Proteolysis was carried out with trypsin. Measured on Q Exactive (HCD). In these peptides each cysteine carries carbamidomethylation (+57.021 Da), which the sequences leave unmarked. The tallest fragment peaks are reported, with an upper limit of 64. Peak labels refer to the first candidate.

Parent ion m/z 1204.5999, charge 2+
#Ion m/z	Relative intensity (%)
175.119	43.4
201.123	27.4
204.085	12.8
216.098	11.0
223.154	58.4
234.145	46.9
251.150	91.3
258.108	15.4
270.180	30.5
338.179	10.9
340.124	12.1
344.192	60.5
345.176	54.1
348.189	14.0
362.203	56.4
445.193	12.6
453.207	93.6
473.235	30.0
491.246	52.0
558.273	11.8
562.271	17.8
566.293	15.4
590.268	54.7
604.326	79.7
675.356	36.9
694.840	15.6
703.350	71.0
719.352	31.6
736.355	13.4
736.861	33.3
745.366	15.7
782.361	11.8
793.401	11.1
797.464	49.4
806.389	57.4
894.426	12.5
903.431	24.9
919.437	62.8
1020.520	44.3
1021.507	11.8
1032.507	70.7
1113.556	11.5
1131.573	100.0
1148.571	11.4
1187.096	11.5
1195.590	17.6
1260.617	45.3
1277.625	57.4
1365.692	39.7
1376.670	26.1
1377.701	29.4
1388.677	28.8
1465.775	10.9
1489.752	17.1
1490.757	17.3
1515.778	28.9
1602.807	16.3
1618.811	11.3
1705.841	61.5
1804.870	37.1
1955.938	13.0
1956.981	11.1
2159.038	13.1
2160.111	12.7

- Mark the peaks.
  1131.573 -> b_10 | 453.207 -> b_4 | 251.150 -> b_2 | 604.326 -> y_5 | 703.350 -> b_6 | 1032.507 -> b_9 | 1705.841 -> y_15 | 344.192 -> y_3-H2O | 223.154 -> a_2 | 1277.625 -> y_11 | 806.389 -> y_7 | 362.203 -> y_3 | 590.268 -> b_5 | 345.176 -> y_3-NH3 | 491.246 -> y_4 | 234.145 -> y_2 | 1260.617 -> b_11 | 1020.520 -> y_9 | 1804.870 -> b_16 | 675.356 -> a_6 | 736.861 -> b_13-NH3++ | 719.352 -> y_6 | 473.235 -> y_4-H2O | 1388.677 -> b_12 | 201.123 -> int LS | 1376.670 -> y_12 | 562.271 -> a_5 | 1195.590 -> prec-H2O++ | 1602.807 -> b_14 | 745.366 -> b_13++ | 694.840 -> b_12++ | 566.293 -> b_10++ | 258.108 -> int EQ | 736.355 -> b_13-H2O++ | 445.193 -> int SDLE | 894.426 -> b_16-NH3++ | 340.124 -> int SDH | 1113.556 -> b_10-H2O | 1148.571 -> y_10 | 1618.811 -> y_14 | 793.401 -> b_14-NH3++ | 216.098 -> int QS | 338.179 -> b_3

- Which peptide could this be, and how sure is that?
  HLSDHLSELVEQTLSDLEQSK
Estimated probability: 99%

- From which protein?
  U5 small nuclear ribonucleoprotein 200 kDa helicase (SNRNP200, O75643), residues 1780 to 1800.